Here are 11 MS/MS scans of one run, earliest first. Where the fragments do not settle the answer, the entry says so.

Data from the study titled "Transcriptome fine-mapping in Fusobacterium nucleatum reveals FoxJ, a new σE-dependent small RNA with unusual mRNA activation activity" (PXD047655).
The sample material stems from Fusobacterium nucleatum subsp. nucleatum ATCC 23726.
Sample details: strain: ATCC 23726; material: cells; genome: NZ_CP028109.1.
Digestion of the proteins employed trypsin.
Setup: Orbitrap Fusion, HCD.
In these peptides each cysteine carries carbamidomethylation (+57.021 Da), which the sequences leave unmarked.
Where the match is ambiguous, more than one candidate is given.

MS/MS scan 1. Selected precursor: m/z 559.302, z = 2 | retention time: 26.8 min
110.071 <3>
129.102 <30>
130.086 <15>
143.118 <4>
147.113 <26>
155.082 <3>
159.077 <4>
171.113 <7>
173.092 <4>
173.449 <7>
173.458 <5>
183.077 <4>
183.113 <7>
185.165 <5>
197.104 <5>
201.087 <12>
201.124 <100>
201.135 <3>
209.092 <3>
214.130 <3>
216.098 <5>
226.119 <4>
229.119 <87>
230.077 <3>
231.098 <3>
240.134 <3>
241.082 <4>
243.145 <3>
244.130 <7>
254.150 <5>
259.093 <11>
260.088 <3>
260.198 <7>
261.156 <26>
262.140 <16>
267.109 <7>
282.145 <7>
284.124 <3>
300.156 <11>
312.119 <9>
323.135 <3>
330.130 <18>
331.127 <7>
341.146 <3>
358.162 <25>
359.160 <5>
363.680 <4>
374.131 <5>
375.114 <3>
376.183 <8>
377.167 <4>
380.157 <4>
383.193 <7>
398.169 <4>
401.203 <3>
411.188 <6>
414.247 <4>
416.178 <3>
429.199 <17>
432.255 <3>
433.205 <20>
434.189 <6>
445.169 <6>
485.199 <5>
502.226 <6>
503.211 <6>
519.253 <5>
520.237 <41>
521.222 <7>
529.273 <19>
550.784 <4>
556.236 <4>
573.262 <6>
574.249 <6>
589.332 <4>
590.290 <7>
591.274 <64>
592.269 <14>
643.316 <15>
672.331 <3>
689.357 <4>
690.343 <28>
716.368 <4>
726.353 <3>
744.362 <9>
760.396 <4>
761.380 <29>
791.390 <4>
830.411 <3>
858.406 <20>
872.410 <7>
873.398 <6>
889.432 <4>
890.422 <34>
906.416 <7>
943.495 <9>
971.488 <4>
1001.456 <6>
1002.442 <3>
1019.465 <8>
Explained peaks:
* 129.102 = y1-H2O
* 130.086 = y1-NH3
* 147.113 = y1
* 197.104 = b2-NH3
* 214.130 = b2
* 260.198 = y2
* 363.680 = b7-H2O^2
* 414.247 = b4
* 529.273 = b5
* 550.784 = precursor-NH3^2
* 589.332 = y5
* 643.316 = b6
* 716.368 = a7
* 726.353 = b7-H2O
* 744.362 = b7
* 830.411 = a8
* 858.406 = b8
* 943.495 = a9
* 971.488 = b9
Top hit: GRVTN[+0.9840]NTNLK
Estimated probability: 0.90
Formula: C45H80N16O17 | Intensity explained: 18% | Order taken from the database: G1-R2, V3-T4

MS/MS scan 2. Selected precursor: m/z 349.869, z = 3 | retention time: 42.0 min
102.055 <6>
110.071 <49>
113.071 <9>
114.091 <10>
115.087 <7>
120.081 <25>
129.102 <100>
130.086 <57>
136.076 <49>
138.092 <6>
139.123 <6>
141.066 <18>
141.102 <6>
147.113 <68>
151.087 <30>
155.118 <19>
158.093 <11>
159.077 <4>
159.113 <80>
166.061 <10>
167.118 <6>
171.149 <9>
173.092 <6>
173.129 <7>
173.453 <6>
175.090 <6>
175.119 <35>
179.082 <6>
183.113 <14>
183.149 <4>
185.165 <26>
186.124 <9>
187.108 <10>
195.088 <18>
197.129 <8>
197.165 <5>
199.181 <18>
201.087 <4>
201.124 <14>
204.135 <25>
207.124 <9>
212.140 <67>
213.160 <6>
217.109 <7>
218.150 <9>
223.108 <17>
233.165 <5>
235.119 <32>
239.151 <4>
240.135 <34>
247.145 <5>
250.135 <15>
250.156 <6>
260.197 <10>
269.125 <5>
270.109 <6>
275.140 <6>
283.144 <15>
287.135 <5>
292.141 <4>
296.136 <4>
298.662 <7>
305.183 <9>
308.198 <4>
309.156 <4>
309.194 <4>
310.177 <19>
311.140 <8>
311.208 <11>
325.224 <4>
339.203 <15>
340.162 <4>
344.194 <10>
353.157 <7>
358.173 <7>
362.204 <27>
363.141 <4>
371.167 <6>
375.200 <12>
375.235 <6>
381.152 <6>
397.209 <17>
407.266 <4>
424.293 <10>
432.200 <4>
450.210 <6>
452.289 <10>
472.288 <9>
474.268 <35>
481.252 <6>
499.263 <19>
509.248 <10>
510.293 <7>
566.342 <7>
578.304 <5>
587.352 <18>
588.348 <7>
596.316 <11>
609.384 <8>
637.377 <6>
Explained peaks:
* 110.071 = imm(H)
* 113.071 = a2
* 129.102 = y1-H2O
* 130.086 = y1-NH3
* 141.066 = b2
* 147.113 = y1
* 173.092 = y4-NH3^2
* 186.124 = y2-H2O
* 187.108 = y2-NH3
* 204.135 = y2
* 212.140 = a3
* 240.135 = b3
* 250.135 = y5^2
* 292.141 = internal PHG
* 296.136 = internal HGT
* 298.662 = y6^2
* 305.183 = y3
* 311.208 = a4
* 339.203 = b4
* 344.194 = precursor-NH3^3
* 353.157 = internal HGTG
* 362.204 = y4
* 424.293 = a5
* 450.210 = internal PHGTG
* 452.289 = b5
* 481.252 = y5-H2O
* 499.263 = y5
* 578.304 = y6-H2O
* 596.316 = y6
Top hit: GT[-18.0106]VVLPHGTGK
Estimated probability: 0.70

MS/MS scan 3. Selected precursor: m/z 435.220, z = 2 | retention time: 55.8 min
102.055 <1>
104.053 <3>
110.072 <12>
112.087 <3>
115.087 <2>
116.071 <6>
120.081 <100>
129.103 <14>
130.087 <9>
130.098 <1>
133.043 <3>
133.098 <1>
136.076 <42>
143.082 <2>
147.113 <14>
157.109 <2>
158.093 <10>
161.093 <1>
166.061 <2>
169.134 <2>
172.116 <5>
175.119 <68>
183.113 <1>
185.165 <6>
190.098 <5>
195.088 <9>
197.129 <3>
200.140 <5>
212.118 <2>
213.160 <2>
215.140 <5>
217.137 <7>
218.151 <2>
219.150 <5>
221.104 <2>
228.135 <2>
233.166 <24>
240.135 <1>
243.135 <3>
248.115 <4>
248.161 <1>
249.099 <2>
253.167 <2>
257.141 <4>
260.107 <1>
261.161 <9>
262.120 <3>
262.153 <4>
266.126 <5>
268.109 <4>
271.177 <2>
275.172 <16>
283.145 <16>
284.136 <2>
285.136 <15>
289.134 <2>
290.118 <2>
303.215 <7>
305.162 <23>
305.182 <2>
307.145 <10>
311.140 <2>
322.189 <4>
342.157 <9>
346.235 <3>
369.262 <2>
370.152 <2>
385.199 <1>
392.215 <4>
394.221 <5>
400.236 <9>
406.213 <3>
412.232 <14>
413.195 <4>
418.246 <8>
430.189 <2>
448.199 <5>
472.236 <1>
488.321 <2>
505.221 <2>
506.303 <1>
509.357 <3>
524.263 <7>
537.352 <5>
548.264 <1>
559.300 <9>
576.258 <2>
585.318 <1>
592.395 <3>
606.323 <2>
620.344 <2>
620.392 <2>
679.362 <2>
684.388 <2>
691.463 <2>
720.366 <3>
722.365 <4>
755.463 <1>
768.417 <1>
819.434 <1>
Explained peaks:
* 110.072 = imm(H)
* 120.081 = imm(F)
* 129.103 = y1-H2O
* 130.087 = y1-NH3
* 136.076 = imm(Y)
* 147.113 = y1
* 200.140 = y2-H2O
* 218.151 = y2
* 266.126 = internal HGA
* 275.172 = y3
* 283.145 = a2
* 289.134 = b4-H2O^2
* 311.140 = b2
* 342.157 = internal FHG
* 394.221 = y4-H2O
* 412.232 = y4
* 413.195 = internal FHGA
* 448.199 = internal YFH
* 505.221 = internal YFHG
* 559.300 = y5
* 722.365 = y6
Top hit: FYFHGAK
Estimated probability: 0.95
Formula: C44H56N10O9 | Intensity explained: 44% | Order taken from the database: none

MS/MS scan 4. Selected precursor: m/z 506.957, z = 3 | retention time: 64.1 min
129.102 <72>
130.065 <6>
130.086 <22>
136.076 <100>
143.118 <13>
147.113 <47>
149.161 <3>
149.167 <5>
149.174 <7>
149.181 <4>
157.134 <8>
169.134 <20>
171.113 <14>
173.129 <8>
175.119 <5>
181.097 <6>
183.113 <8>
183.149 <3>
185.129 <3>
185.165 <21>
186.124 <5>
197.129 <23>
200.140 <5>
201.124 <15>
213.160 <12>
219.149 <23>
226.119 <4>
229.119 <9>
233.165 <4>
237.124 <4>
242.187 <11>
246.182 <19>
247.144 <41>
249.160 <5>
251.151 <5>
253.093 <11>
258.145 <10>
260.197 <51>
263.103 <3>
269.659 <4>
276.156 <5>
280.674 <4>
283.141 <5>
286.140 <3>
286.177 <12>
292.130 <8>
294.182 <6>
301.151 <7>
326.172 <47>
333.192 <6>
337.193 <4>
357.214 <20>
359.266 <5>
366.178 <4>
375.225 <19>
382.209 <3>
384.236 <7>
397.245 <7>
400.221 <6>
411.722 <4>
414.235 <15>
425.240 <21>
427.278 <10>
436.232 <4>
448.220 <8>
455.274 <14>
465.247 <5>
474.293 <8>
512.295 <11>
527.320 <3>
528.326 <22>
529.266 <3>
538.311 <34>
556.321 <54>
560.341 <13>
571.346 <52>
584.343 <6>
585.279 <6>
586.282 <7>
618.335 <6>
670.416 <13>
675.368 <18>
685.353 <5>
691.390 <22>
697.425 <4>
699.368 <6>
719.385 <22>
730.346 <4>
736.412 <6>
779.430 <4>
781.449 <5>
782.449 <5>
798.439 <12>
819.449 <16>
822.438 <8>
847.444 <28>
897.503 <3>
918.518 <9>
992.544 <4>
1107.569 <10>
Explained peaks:
* 129.102 = y1-H2O
* 130.086 = y1-NH3
* 136.076 = imm(Y)
* 147.113 = y1
* 246.182 = y2
* 269.659 = b6-H2O^2
* 286.177 = y5^2
* 326.172 = internal PVE
* 357.214 = y3-H2O
* 375.225 = y3
* 384.236 = b4
* 425.240 = internal VPVE
* 427.278 = a5
* 455.274 = b5
* 465.247 = b9-NH3^2
* 474.293 = y4
* 528.326 = a6
* 538.311 = b6-H2O
* 556.321 = b6
* 571.346 = y5
* 670.416 = y6
* 691.390 = a7
* 719.385 = b7
* 781.449 = y7-NH3
* 782.449 = y7-NH3 iso1
* 819.449 = a8
* 847.444 = b8
Top hit: RIGGATYQVPVEVK selected as M+2
Estimated probability: 0.99
Formula: C68H113N19O20 | Intensity explained: 53% | Order taken from the database: R1-G4

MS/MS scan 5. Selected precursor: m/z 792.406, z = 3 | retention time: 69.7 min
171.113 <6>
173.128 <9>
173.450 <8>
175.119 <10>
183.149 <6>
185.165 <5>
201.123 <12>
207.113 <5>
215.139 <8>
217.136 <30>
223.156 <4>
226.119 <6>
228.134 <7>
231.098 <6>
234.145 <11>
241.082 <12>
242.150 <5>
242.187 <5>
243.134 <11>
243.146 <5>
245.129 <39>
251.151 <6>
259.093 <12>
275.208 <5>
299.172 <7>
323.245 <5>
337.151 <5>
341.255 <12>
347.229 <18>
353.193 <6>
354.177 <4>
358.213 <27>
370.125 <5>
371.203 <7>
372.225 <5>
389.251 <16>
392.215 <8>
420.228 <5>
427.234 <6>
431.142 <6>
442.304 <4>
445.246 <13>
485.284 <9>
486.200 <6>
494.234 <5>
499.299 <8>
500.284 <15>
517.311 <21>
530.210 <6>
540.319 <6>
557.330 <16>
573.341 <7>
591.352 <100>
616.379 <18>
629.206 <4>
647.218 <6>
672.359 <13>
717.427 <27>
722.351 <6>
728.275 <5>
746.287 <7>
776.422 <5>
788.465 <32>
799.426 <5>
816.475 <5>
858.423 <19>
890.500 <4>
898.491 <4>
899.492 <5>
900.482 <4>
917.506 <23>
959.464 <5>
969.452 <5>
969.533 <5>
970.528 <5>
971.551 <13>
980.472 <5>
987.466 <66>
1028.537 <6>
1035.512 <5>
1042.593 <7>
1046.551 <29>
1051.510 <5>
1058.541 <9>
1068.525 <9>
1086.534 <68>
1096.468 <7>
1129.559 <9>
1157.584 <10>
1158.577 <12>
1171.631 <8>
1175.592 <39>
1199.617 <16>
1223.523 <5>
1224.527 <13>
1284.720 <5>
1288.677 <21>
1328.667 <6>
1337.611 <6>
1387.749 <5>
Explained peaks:
* 173.128 = internal VT-CO
* 201.123 = internal VT
* 215.139 = internal IE-CO
* 228.134 = internal VQ
* 231.098 = internal EE-CO
* 241.082 = internal EE-H2O
* 242.187 = b2
* 243.134 = internal IE
* 243.146 = internal NK
* 259.093 = internal EE
* 275.208 = y2
* 323.245 = b3-H2O
* 341.255 = b3
* 371.203 = internal QNK
* 372.225 = y3-NH3
* 389.251 = y3
* 431.142 = internal N[+0.9840]GEE
* 442.304 = b4
* 494.234 = b9^2
* 499.299 = y4-H2O
* 500.284 = y4-NH3
* 517.311 = y4
* 557.330 = b5
* 616.379 = y5
* 672.359 = b6
* 717.427 = y6
* 788.465 = y7
* 858.423 = b8
* 899.492 = y8-H2O
* 900.482 = y8-NH3
* 917.506 = y8
* 959.464 = a9
* 969.452 = b9-H2O
* 987.466 = b9
* 1028.537 = y9-H2O
* 1046.551 = y9
* 1058.541 = a10
* 1068.525 = b10-H2O
* 1086.534 = b10
* 1157.584 = y10-H2O
* 1158.577 = y10-H2O iso1
* 1171.631 = a11
* 1175.592 = y10
* 1199.617 = b11
* 1288.677 = y11
* 1328.667 = b12
* 1387.749 = y12
Top hit: KLVTDN[+0.9840]GEEVIEEEATVQNKK selected as M+1
Estimated probability: 0.90
Formula: C100H168N26O40 | Intensity explained: 56% | Order taken from the database: K1-L2, G7-E8

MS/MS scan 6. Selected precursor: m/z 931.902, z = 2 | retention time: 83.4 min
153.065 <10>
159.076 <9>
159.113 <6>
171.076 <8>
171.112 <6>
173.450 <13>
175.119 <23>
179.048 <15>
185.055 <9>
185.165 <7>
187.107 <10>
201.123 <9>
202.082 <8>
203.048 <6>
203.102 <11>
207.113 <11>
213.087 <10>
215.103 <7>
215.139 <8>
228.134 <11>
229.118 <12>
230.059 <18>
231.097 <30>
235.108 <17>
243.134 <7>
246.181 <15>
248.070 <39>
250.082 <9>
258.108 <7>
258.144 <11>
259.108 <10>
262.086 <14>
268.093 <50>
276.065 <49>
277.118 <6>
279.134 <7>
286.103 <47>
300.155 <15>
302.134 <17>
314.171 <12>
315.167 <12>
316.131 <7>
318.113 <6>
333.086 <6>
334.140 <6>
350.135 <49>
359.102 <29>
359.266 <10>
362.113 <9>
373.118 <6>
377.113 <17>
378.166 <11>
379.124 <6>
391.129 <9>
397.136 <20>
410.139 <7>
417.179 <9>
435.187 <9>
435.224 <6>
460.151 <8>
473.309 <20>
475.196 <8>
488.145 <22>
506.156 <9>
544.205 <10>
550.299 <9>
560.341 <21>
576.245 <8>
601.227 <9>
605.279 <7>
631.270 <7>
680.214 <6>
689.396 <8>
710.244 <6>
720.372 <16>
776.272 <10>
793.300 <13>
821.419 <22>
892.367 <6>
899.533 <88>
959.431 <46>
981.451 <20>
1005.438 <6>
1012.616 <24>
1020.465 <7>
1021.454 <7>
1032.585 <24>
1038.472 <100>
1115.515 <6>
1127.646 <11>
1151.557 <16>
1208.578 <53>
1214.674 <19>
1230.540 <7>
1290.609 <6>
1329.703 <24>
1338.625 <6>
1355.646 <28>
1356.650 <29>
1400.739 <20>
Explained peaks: no assignments
Top hit: no peptide assigned

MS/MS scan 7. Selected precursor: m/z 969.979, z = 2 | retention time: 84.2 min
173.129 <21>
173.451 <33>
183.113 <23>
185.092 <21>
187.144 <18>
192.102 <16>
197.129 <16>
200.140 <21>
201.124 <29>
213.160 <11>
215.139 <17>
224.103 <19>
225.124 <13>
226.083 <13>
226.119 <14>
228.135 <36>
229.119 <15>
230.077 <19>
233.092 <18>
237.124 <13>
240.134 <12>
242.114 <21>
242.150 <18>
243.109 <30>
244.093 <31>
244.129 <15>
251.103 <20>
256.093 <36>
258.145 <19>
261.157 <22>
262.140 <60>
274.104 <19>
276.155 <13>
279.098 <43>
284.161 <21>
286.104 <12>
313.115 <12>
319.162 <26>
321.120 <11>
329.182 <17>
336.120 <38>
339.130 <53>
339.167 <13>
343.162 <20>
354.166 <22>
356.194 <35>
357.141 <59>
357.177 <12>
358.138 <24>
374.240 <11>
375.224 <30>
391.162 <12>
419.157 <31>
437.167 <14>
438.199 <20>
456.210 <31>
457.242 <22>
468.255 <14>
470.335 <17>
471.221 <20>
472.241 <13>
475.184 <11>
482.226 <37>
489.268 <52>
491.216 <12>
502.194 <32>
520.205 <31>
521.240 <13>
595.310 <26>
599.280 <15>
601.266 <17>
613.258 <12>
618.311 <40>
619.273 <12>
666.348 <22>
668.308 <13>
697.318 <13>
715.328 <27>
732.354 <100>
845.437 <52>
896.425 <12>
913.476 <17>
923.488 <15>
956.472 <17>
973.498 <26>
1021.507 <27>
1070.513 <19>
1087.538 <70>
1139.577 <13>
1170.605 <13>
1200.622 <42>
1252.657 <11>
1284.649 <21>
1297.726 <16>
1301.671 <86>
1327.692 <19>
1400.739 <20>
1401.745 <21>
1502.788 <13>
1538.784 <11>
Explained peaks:
* 244.129 = y2-H2O
* 251.103 = a2
* 256.093 = internal N[+0.9840]GT-H2O
* 262.140 = y2
* 274.104 = internal N[+0.9840]GT
* 279.098 = b2
* 329.182 = internal TLN
* 336.120 = b3
* 339.167 = internal INE-H2O
* 343.162 = internal NLD
* 356.194 = internal LNQ
* 357.177 = internal INE
* 358.138 = internal NEN
* 375.224 = y3
* 419.157 = b4-H2O
* 437.167 = b4
* 457.242 = internal TLNQ
* 471.221 = internal INEN
* 472.241 = y4-NH3
* 489.268 = y4
* 520.205 = b5-H2O
* 618.311 = y5
* 619.273 = b6-H2O
* 715.328 = y6-NH3
* 732.354 = y6
* 845.437 = y7
* 956.472 = y8-NH3
* 973.498 = y8
* 1070.513 = y9-NH3
* 1087.538 = y9
* 1200.622 = y10
* 1284.649 = y11-NH3
* 1301.671 = y11
* 1400.739 = y12
* 1401.745 = y12 iso1
Top hit: YN[+0.9840]GTTVTLNQINENLDK selected as M+1
Estimated probability: 0.90
Formula: C82H132N22O32 | Intensity explained: 47% | Order taken from the database: Y1-N2, D16-K17

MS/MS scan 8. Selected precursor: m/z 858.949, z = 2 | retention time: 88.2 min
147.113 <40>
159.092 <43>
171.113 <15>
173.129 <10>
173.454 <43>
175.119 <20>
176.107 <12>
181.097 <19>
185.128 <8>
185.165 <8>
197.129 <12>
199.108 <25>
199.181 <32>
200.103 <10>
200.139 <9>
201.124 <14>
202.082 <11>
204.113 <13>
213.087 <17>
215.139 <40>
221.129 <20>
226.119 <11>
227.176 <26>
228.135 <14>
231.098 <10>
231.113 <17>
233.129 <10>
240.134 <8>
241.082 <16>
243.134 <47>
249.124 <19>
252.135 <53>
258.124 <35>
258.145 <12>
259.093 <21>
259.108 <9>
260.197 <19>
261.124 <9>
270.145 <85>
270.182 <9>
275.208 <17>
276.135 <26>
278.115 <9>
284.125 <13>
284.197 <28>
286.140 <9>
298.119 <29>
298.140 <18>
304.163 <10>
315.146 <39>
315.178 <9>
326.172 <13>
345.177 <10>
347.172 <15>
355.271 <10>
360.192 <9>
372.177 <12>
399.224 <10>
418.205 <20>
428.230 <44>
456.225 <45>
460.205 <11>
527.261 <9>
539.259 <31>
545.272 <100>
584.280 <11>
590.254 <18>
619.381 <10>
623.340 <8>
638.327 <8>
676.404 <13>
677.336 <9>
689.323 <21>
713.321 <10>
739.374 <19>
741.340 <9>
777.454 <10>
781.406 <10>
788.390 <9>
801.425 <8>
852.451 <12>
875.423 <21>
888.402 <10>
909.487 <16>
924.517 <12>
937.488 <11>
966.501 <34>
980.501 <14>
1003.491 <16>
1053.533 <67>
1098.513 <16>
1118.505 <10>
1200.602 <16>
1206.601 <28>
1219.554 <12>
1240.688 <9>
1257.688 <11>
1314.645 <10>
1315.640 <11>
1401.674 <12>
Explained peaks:
* 147.113 = y1
* 260.197 = y2
* 345.177 = b3
* 460.205 = b4
* 619.381 = y5
* 676.404 = y6
* 777.454 = y7
* 924.517 = y8
* 1098.513 = b10
* 1257.688 = y11
Top hit: KTDN[+0.9840]GYIFTGPYVIK
Estimated probability: 0.75

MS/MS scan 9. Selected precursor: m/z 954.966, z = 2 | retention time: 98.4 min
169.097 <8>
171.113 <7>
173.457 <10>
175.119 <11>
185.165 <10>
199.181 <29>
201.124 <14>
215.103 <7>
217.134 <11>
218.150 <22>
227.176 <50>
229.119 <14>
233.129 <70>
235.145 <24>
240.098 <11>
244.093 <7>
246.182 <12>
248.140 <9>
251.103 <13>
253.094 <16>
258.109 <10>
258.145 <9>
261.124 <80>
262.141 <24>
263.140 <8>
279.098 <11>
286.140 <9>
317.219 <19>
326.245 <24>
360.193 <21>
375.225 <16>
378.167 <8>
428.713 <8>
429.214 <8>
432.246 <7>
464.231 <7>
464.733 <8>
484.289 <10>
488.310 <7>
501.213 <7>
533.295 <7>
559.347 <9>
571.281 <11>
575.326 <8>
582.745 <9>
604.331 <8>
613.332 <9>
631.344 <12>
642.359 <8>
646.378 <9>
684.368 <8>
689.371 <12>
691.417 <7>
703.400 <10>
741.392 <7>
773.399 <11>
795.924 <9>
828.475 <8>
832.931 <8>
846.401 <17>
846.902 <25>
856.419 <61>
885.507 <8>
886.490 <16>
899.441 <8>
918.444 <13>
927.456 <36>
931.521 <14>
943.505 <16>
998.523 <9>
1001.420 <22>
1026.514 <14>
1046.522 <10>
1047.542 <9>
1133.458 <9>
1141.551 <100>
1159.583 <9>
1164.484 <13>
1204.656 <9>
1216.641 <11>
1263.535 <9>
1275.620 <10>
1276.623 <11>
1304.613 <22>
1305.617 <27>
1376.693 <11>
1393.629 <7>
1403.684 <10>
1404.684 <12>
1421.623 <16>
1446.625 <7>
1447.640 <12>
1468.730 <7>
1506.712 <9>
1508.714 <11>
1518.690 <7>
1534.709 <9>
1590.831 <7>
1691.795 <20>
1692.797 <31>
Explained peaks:
* 262.141 = y2
* 375.225 = y3
* 488.310 = y4
* 501.213 = b8^2
* 559.347 = y5
* 582.745 = b9^2
* 646.378 = y6
* 832.931 = y14^2
* 1001.420 = b8
* 1164.484 = b9
* 1376.693 = y12-NH3
* 1393.629 = a12
* 1421.623 = b12
* 1506.712 = a13
* 1534.709 = b13
Top hit: EN[+0.9840]DRIENEYVSALLDK
Estimated probability: 0.70
Not ruled out: ENDRIEN[+0.9840]EYVSALLDK - 0.15
The fragments leave the site open.

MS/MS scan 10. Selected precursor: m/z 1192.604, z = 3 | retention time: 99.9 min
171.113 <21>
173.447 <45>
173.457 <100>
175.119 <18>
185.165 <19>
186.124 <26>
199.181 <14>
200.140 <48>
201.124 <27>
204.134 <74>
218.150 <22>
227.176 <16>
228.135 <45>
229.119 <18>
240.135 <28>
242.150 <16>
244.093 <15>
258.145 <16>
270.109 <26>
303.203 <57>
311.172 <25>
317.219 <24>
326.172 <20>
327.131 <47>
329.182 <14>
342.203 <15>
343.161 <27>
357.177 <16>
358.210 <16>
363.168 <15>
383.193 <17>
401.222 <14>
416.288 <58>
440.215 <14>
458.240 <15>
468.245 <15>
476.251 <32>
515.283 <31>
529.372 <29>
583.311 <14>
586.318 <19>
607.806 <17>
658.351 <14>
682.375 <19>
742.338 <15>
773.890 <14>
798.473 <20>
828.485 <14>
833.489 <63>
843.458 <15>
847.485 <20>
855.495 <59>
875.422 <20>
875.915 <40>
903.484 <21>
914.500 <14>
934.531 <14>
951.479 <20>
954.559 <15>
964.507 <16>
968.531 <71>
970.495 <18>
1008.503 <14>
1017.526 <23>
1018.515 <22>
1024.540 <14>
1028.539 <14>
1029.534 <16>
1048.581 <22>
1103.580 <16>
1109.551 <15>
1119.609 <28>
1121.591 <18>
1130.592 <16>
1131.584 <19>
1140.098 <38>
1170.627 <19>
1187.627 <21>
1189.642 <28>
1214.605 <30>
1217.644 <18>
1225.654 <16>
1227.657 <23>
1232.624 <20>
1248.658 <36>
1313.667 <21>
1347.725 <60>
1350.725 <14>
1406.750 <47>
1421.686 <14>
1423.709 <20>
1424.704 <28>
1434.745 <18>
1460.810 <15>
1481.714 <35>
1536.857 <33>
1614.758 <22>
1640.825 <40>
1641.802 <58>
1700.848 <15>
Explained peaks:
* 200.140 = y2-H2O
* 201.124 = b2
* 218.150 = y2
* 317.219 = y3
* 903.484 = y9
* 1017.526 = y10
* 1024.540 = b10-NH3
* 1130.592 = y11
* 1187.627 = y12
* 1421.686 = y28-H2O^2
Top hit: VTNKGTINVNGEVIGMVVEDTSEGLNDTGAEIVAK selected as M+2
Estimated probability: 0.30
Not ruled out: VTNKGTINVN[+0.9840]GEVIGMVVEDTSEGLNDTGAEIVAK selected as M+1 - 0.20
The extra dalton could be deamidation or an isotope peak.

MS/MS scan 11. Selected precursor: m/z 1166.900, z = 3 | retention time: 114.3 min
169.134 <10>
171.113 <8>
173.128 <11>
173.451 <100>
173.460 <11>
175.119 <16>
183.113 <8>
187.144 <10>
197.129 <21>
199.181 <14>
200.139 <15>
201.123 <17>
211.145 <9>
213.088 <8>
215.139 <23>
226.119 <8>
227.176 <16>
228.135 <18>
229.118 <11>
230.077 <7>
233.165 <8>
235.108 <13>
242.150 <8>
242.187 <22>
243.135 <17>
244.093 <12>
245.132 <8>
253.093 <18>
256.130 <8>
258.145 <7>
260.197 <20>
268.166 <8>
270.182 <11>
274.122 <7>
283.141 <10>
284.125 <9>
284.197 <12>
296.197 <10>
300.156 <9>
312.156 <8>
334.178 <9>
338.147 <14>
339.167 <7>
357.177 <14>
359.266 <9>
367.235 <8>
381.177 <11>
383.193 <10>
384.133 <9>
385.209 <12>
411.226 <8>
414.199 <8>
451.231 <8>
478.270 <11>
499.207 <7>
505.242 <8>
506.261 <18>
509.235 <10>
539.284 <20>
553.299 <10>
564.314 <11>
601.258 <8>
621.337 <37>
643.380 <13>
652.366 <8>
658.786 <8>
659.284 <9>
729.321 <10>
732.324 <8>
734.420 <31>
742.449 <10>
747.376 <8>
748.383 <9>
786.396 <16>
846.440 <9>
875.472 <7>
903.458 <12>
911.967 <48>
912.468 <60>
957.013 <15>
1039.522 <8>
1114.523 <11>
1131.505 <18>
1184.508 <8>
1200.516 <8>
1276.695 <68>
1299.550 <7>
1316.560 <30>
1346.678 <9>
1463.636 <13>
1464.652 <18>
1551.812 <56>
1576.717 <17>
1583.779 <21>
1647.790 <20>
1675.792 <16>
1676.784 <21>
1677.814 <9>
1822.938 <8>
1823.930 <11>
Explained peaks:
* 215.139 = a2
* 242.187 = y2-H2O
* 243.135 = b2
* 260.197 = y2
* 312.156 = b3-H2O
* 359.266 = y3
* 658.786 = b11^2
* 659.284 = b11^2 iso1
* 732.324 = b12^2
* 786.396 = y14^2
* 903.458 = y17-NH3^2
* 911.967 = y17^2
* 912.468 = y17^2 iso1
* 1184.508 = b10-NH3
* 1299.550 = b11-NH3
* 1316.560 = b11
* 1463.636 = b12
* 1576.717 = b13
* 1647.790 = a14
* 1675.792 = b14
* 1676.784 = b14 iso1
* 1822.938 = y17
* 1823.930 = y17 iso1
Top hit: ELSEEDRENVDFIVPPGEQGYSSIDSFVVLK selected as M+1
Estimated probability: 0.70
Not ruled out: ELSEEDRENVDFIVPPGEQ[+0.9840]GYSSIDSFVVLK - 0.20
The extra dalton could be deamidation or an isotope peak.